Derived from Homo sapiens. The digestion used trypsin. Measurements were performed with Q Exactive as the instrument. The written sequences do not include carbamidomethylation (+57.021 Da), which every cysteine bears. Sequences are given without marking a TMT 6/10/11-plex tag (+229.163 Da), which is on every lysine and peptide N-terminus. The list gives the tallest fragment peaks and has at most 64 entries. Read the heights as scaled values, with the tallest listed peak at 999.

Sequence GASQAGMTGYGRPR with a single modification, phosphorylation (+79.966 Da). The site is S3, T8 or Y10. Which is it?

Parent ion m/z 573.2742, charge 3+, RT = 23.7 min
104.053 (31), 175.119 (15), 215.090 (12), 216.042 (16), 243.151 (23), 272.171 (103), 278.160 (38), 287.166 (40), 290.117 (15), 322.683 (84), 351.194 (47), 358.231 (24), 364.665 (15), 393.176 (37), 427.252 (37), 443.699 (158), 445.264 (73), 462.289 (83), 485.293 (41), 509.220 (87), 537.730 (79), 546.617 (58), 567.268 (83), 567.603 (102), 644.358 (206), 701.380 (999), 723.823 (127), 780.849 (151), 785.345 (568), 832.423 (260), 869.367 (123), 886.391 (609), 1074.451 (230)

Ion evidence (y5++ at 364.665, y6++ at 393.176 and y6+ at 785.345) fits Y10, not T8. A fit to b6+ at 701.380, y6+ at 785.345 and y7+ at 886.391 is obtained with Y10 and not with S3. Modification site Y10, peptide GASQAGMTGY[Phospho]GRPR.

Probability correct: 99%
Peak annotations: {"104.053": "immonium M", "175.119": "y1+", "216.042": "immonium Y(ph)", "243.151": "y4++", "272.171": "y2+", "290.117": "internal GMT", "358.231": "b2+", "364.665": "y5++", "393.176": "y6++", "427.252": "b3-H2O+", "443.699": "y7++", "445.264": "b3+", "485.293": "y4+", "509.220": "y8++", "537.730": "y9++", "567.268": "parent-H2O+++", "567.603": "parent-H2O+++ 13C", "644.358": "b5+", "701.380": "b6+", "723.823": "b12++", "785.345": "y6+", "832.423": "b7+", "869.367": "y7-NH3+", "886.391": "y7+", "1074.451": "y9+"}